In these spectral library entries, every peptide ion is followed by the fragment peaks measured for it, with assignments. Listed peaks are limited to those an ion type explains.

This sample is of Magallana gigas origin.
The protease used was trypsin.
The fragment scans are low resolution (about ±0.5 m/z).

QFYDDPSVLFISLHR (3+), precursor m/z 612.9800
700.1 <999> y12(2+)
585.1 <799> y10(2+)
781.7 <758> y13(2+)
521.5 <646> y13(3+)
642.7 <484> y11(2+)
772.6 <260> y6
512.4 <211> y4
625.5 <172> y5
651.3 <150> b5-H2O
443.5 <126> y7(2+)
773.6 <87> y6 iso1
536.3 <83> y9(2+) or b4-H2O
652.4 <83> b5-H2O iso1
Confidence: 99%

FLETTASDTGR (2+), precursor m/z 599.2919
590.0 <999> precursor-H2O(2+)
937.4 <426> y9
535.3 <312> y5
808.4 <310> y8
707.4 <258> y7
606.3 <225> y6
574.3 <183> b5-H2O
233.2 <151> a2
261.2 <150> b2
491.2 <118> b4
938.4 <112> y9 iso1
645.3 <108> b6-H2O
390.3 <104> b3
663.2 <103> b6
448.3 <97> y4
Confidence: 99%

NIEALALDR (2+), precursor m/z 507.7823
787.5 <999> y7
499.1 <266> precursor-H2O(2+)
474.4 <251> y4
200.1 <216> a2
658.5 <208> y6
228.2 <196> b2
587.4 <167> y5
403.4 <157> y3
541.3 <150> b5
428.4 <120> b4
788.5 <118> y7 iso1
357.2 <97> b3
612.4 <92> b6
290.3 <70> y2
725.5 <58> b7
708.5 <48> b7-NH3
451.0 <44> y8(2+)
Confidence: 99%

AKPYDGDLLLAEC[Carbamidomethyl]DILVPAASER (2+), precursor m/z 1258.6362
630.3 <999> y6
1430.6 <393> y13
631.3 <294> y6 iso1
1431.7 <247> y13 iso1
729.4 <223> y7
1543.7 <216> y14 or b14-H2O
842.4 <205> y8
955.5 <181> y9
1230.6 <178> y11
1359.6 <168> y12
1086.5 <160> b10
1360.6 <147> y12 iso1
1657.8 <130> y15 iso1
1787.9 <130> b16
1769.9 <127> y16
1789.0 <127> b16 iso1
1656.8 <126> y15
575.2 <124> b5
1561.7 <114> b14
1157.6 <112> b11
1087.6 <94> b10 iso1
973.5 <91> b9
1231.6 <87> y11 iso1
1286.5 <79> b12
1674.8 <79> b15
Confidence: 99%

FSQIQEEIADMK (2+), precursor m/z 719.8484
711.1 <999> precursor-H2O(2+)
963.5 <669> y8
835.4 <371> y7
1076.5 <292> y9
464.3 <272> y4
603.0 <267> y10(2+)
964.5 <251> y8 iso1
594.0 <229> y10-H2O(2+)
706.4 <217> y6
836.4 <200> y7 iso1
1161.5 <195> b10
1077.5 <188> y9 iso1
476.3 <187> b4
975.5 <167> b8
577.3 <146> y5
393.2 <134> y3
1046.5 <130> b9
945.4 <126> y8-H2O
646.6 <120> y11(2+)
278.2 <118> y2
604.2 <118> b5
363.3 <108> b3
1292.7 <107> b11
862.5 <99> b7
345.3 <95> b3-H2O
Confidence: 99%